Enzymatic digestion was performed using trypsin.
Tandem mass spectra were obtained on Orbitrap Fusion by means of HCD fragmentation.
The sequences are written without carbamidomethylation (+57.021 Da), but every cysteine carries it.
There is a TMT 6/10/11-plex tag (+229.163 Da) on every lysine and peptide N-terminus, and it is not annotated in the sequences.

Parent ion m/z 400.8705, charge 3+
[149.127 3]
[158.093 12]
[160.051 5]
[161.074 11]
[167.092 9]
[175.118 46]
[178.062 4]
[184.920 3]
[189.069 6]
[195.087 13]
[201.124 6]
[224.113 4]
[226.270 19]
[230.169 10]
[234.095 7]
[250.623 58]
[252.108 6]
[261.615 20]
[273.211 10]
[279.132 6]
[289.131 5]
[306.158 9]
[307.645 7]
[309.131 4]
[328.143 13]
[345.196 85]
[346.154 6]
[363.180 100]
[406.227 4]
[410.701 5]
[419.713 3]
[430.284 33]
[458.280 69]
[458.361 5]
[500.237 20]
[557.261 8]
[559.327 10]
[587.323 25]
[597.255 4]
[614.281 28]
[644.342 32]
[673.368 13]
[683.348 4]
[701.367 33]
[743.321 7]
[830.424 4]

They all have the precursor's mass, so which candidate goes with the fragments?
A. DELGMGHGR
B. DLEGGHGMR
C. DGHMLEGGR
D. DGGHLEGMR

DLEGGHGMR, candidate B. Totals of matched b and y ions: 8 for A, 16 for B, 2 for C and 5 for D.

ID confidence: firm
Peak identities: y3 (363.180) | b1 (345.196) | b2 (458.280) | y4 2+ (250.623) | y1 (175.118) | b5 (701.367) | a2 (430.284) | b4 (644.342) | y6 (614.281) | b3 (587.323) | y4 (500.237) | internal GH (195.087) | a5 (673.368) | y1-NH3 (158.093) | internal GM-CO (161.074) | tag ion (230.169) | a3 (559.327) | internal GH-CO (167.092) | y2 (306.158) | y5 (557.261) | y6 2+ (307.645) | y7 (743.321) | internal GM (189.069) | y3-NH3 (346.154) | y5 2+ (279.132) | internal GGH (252.108) | y2-NH3 (289.131) | y6-NH3 (597.255) | internal GGHG (309.131) | b5-H2O (683.348) | b6 2+ (419.713)